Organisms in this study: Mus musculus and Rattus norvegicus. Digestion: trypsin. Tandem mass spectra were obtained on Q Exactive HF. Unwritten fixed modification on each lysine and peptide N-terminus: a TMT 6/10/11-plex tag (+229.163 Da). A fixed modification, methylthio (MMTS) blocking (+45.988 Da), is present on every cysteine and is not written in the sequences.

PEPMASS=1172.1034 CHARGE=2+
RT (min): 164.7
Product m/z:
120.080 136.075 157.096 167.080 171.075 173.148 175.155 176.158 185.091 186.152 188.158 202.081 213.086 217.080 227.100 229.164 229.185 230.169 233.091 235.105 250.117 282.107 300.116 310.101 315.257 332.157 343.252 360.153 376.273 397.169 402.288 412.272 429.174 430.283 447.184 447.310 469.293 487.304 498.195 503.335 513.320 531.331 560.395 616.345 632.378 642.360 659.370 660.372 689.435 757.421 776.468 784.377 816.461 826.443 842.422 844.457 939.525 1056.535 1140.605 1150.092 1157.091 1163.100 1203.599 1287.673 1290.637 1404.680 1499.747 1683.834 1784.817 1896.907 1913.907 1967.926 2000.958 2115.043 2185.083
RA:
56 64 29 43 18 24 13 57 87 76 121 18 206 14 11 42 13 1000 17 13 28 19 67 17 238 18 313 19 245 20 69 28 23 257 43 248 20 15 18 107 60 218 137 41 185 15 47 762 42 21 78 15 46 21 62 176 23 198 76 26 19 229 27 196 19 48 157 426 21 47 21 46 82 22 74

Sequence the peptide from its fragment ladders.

Precursor record: m/z 1172.1034 | charge 2+ | neutral mass 2342.192 Da.

y ladder (C-terminus first), start = water + proton (19.018):
y1 376.273: +357.255 = K(+229.16)
y2 447.310: +71.037 = A
y3 560.395: +113.085 = L/I
y4 689.435: +129.040 = E
y5 776.468: +87.033 = S
y6 939.525: +163.057 = Y
y8 1140.605: +201.080 = possibly N + S (order not shown)
y9 1287.673: +147.068 = F
y11 1499.747: +212.074 = possibly D + P (order not shown)
y13 1683.834: +184.087 = possibly P + S (order not shown)
y15 1913.907: +230.073 = possibly D + D, or E + T (order not shown)
y16 2000.958: +87.051 = S
Going from the last y ion to the whole peptide (MH+): 342.24 = L/I with the terminal +229.16

b ions, from the N-terminus, starting at a proton (1.007):
b1 343.252: +342.245 = L/I with the terminal +229.16
b2 430.283: +87.031 = S
b3 531.331: +101.048 = T
b4 660.372: +129.041 = E
b5 757.421: +97.049 = P
b6 844.457: +87.036 = S
b8 1056.535: +212.078 = possibly D + P (order not shown)
b9 1203.599: +147.064 = F
b10 1290.637: +87.038 = S
b11 1404.680: +114.043 = N
b(n) 1896.907: +492.227 = a gap, left open
b(n) 1967.926: +71.019 = A
Step from the last b ion to MH+ less water: 357.26 = K(+229.16)

The steps fix LSTEPS<gap 212.078>FSNYSELAK, where a mass stands for residues that they leave open. Each L may be isoleucine.

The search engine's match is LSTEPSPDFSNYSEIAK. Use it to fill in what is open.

212.078 = PD (calculated 212.080)
Total: 2342.205 Da calculated, 2342.192 Da from the precursor.

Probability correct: 0.99
Fragment matches: cleaved tag = 230.17; b4 = 660.37; y13 = 1683.83; b1 = 343.25; b2 = 430.28; y2 = 447.31; y1 = 376.27; a1 = 315.26; precursor-H2O^2+ = 1163.10; b3 = 531.33; int. PD = 213.09; b8 = 1056.54; y9 = 1287.67; a4 = 632.38; b6 = 844.46; y11 = 1499.75; y3 = 560.40; a3 = 503.34; int. PS = 185.09; y16 = 2000.96; y5 = 776.47; y8 = 1140.61; a2 = 402.29; int. SPD = 300.12; imm(Y) = 136.08; y13^2+ = 842.42; b3-H2O = 513.32; imm(F) = 120.08; b11 = 1404.68; b15 = 1896.91; b16 = 1967.93; a6 = 816.46; int. SPDF = 447.18; int. PS-H2O = 167.08; y4 = 689.44; int. PS-CO = 157.10; b2-H2O = 412.27; b9 = 1203.60; y6 = 939.53; y15 = 1913.91; b6-H2O = 826.44; b5 = 757.42; int. PSPD = 397.17; int. PDF = 360.15; b10 = 1290.64; int. SPD-H2O = 282.11; int. SN = 202.08; b4-H2O = 642.36; int. SE = 217.08; int. FS = 235.11; int. EP = 227.10